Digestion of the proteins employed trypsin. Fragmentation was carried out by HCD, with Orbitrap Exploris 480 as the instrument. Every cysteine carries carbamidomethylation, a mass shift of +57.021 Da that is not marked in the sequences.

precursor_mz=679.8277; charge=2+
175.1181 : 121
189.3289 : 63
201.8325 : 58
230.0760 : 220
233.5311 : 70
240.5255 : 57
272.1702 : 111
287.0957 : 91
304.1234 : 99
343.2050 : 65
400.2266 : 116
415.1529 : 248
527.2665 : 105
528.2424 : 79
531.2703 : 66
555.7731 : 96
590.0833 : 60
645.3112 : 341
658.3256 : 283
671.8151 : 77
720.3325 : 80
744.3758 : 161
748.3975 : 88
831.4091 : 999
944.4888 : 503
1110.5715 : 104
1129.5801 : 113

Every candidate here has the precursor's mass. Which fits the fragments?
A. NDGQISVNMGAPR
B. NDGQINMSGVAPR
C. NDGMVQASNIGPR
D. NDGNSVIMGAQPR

The peptide is NDGQISVNMGAPR (A).

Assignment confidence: 99%
Peak assignments: 175.1181 y1, 272.1702 y2, 343.2050 y3, 400.2266 y4, 531.2703 y5, 645.3112 y6, 744.3758 y7, 831.4091 y8, 944.4888 y9, 1129.5801 y11, 230.0760 b2, 287.0957 b3, 415.1529 b4, 528.2424 b5